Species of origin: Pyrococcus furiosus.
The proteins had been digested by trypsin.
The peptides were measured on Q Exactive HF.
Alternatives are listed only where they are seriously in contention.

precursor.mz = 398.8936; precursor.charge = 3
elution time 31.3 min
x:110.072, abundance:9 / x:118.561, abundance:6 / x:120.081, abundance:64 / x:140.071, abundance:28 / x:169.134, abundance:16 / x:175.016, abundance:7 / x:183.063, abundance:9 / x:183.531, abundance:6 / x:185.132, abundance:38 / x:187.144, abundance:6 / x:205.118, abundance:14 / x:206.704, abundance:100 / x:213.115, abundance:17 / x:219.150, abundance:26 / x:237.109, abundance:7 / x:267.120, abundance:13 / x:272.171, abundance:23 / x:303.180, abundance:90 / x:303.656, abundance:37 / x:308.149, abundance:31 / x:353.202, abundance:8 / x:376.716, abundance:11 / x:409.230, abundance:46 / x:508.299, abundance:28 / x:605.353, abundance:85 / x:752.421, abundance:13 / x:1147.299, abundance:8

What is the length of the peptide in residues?
The peptide has 10 residues.

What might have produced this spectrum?
ETIVFPVHPR - 0.99

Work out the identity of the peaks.
110.072 immonium H | 120.081 immonium F | 205.118 y3(2+) | 272.171 y2 | 303.180 y5(2+) | 376.716 y6(2+) | 409.230 y3 | 508.299 y4 | 605.353 y5 | 752.421 y6

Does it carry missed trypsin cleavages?
It has none.

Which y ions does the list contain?
y2, y3, y4, y5 and y6.

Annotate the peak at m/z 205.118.
The peak at m/z 205.118 comes from y3(2+), that is, the last 3 residues (HPR), charge 2+.